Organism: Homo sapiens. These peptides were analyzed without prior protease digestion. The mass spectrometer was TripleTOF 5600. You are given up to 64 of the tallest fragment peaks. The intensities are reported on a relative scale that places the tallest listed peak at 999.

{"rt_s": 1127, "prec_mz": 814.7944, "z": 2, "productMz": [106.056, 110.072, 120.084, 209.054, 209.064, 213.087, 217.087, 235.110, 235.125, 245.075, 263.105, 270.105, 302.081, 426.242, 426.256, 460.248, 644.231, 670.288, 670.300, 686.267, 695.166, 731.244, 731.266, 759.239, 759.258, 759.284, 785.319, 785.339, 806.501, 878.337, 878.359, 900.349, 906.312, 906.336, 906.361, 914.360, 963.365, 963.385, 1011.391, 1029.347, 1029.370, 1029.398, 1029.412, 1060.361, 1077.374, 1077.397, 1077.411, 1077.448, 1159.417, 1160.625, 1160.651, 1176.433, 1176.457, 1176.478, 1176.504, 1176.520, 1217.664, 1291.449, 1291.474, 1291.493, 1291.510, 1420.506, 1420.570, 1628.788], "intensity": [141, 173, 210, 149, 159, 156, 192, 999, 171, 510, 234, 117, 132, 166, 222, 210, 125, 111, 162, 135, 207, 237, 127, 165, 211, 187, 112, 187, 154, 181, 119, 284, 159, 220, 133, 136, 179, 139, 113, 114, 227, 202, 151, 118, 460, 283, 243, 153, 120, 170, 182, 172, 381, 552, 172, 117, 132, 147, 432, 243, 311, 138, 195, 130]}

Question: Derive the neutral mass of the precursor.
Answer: (m/z − 1.00728) × 2 = 1627.574 Da.

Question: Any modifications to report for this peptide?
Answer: Negative.

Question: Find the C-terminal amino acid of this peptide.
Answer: S, that is, serine.

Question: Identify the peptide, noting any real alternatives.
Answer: DFEDDHFGNVDECS
Match confidence: high, 99%

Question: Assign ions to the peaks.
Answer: y2 = 209.064; b2 = 263.105; b6 = 759.258; b7 = 906.336; b8 = 963.365; b9 = 1077.397; b10 = 1176.457; b11 = 1291.493; b12 = 1420.506; b9-17 = 1060.361; b10-17 = 1159.417; a2 = 235.110; a6 = 731.266; a7 = 878.337; imm H = 110.072; imm F = 120.084

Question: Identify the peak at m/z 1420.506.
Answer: m/z 1420.506 is b12: the first 12 residues (DFEDDHFGNVDE), charge 1+.

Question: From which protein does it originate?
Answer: Lysosome-associated membrane glycoprotein 3 (LAMP3, Q9UQV4), residues 364 to 377.

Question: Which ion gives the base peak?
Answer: m/z 235.110 is assigned as a2, that is, the first 2 residues (DF), charge 1+, minus CO.